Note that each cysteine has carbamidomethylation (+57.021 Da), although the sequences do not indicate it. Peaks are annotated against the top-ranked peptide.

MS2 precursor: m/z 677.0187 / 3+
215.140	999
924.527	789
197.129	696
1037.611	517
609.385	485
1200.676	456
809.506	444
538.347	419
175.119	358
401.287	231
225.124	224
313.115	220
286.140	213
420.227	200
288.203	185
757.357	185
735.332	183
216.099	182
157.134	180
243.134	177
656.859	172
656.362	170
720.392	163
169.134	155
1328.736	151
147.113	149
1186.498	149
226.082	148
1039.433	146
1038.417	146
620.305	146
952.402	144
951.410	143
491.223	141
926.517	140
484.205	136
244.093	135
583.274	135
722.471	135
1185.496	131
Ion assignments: 175.119 -> y1, 288.203 -> y2, 401.287 -> y3, 538.347 -> y4, 609.385 -> y5, 722.471 -> y6, 809.506 -> y7, 924.527 -> y8, 1037.611 -> y9, 1200.676 -> y10, 1328.736 -> y11, 243.134 -> b2, 656.362 -> y11-NH3^2+, 720.392 -> y12-NH3^2+, 225.124 -> b2-H2O, 215.140 -> a2, 216.099 -> internal SQ, 226.082 -> internal EN-H2O, 244.093 -> internal EN, 656.859 -> y11-NH3^2+ 13C
First choice: EIENSQQYLDSLAHLIR, 99%
Modifications: none; Precursor error: +3.3 ppm; Backbone bonds with an ion: 12 of 16; Observed mass: 2028.034 Da

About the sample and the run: Enzymatic digestion was performed using trypsin. The fragments were produced by HCD.